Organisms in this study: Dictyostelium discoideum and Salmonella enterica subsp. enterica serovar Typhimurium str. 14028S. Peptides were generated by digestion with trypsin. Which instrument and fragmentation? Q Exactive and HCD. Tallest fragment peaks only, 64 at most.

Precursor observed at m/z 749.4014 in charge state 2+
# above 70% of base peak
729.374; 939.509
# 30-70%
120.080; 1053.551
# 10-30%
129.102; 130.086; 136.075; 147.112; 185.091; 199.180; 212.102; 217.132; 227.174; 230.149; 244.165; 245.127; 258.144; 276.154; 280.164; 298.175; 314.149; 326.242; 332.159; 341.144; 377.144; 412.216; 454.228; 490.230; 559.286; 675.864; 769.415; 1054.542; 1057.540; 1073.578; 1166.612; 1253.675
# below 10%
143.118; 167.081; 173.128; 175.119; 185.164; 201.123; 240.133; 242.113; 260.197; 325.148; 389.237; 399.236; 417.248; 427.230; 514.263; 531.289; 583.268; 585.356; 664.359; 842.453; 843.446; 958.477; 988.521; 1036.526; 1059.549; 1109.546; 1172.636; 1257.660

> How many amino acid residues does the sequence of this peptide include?
13 residues long.

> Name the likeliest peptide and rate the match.
1) FPSLNPLPNEIEK (99%)

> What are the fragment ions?
imm F at 120.080 | y1-H2O at 129.102 | y1-NH3 at 130.086 | y1 at 147.112 | int PS-H2O at 167.081 | int SL-CO at 173.128 | int PS at 185.091 | int SL at 201.123 | int NP at 212.102 | a2 at 217.132 | b2 at 245.127 | y2-H2O at 258.144 | y2 at 276.154 | int PSL-H2O at 280.164 | int PSL at 298.175 | b3-H2O at 314.149 | b3 at 332.159 | int PNE at 341.144 | y3 at 389.237 | int PSLN at 412.216 | b4-H2O at 427.230 | int LPNE at 454.228 | a5 at 531.289 | b5 at 559.286 | int PNEIE at 583.268 | int PLPNEI at 664.359 | y12^2 at 675.864 | y6 at 729.374 | b7 at 769.415 | y7 at 842.453 | y8 at 939.509 | y9-NH3 at 1036.526 | y9 at 1053.551 | y11 at 1253.675

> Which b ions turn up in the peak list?
b2, b3, b5 and b7.

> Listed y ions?
y1, y2, y3, y6, y7, y8, y9, y11 and y12.